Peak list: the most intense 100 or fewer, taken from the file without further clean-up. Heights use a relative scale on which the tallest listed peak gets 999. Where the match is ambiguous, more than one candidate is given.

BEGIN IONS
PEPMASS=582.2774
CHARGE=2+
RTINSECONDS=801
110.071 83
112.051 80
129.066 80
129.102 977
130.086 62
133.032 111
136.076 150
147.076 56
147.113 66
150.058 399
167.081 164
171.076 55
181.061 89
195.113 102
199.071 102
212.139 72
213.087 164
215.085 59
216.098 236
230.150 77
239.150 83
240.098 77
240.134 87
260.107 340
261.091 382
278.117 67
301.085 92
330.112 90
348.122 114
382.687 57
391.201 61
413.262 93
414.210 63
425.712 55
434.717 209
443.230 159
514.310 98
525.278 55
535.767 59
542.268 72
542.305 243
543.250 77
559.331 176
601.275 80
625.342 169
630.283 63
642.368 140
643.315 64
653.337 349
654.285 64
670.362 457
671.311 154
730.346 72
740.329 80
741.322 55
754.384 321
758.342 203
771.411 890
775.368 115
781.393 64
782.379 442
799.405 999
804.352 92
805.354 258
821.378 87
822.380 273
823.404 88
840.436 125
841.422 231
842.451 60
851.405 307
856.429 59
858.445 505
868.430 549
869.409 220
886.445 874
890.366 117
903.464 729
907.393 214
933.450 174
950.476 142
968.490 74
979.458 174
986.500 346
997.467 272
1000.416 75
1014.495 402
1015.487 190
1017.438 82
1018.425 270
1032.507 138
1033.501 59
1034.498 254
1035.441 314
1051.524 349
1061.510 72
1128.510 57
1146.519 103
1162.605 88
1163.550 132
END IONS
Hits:
  KQREQESQM (prob. 99%)
Mods: none
Elemental formula: C45H78N16O18S
Calculated monoisotopic mass: 1162.5401 Da
Matched intensity: 51%
Bonds covered: 7 of 8
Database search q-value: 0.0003
Source protein: Centrosomal protein of 120 kDa (CEP120, Q8N960)
Location: 859-867
Taxon: Homo sapiens
Measured neutral mass: 1162.540 Da
Marked peaks: 150.06 [y(1)]; 278.12 [y(2)]; 907.39 [y(7)]; 413.26 [b(3)]; 542.31 [b(4)]; 670.36 [b(5)]; 799.41 [b(6)]; 886.45 [b(7)]; 1014.50 [b(8)]; 260.11 [y(2)-H2O]; 261.09 [y(2)-NH3]; 348.12 [y(3)-NH3]; 890.37 [y(7)-NH3]; 1017.44 [y(8)-H2O]; 1018.43 [y(8)-NH3]; 239.15 [b(2)-H2O]; 240.13 [b(2)-NH3]; 525.28 [b(4)-NH3]; 653.34 [b(5)-NH3]; 781.39 [b(6)-H2O]; 782.38 [b(6)-NH3]; 391.20 [b(6)-H2O++]; 868.43 [b(7)-H2O]; 869.41 [b(7)-NH3]; 434.72 [b(7)-H2O++]; 997.47 [b(8)-NH3]; 514.31 [a(4)]; 642.37 [a(5)]; 771.41 [a(6)]; 858.45 [a(7)]; 986.50 [a(8)]; 1163.55 [precursor]; 414.21 [int QRE]; 542.27 [int QREQ]; 543.25 [int REQE]

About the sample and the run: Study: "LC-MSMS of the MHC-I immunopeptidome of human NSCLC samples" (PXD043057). The sample was sourced from Homo sapiens. Conditions of this sample: material: lung tumor tissue; clinical group: non-small cell lung carcinoma; extract: MHC class I immunoprecipitation (W6/32), eluted peptides. Keep in mind that nobody digested this sample with a protease before measuring it. Note that the instrument was orbitrap.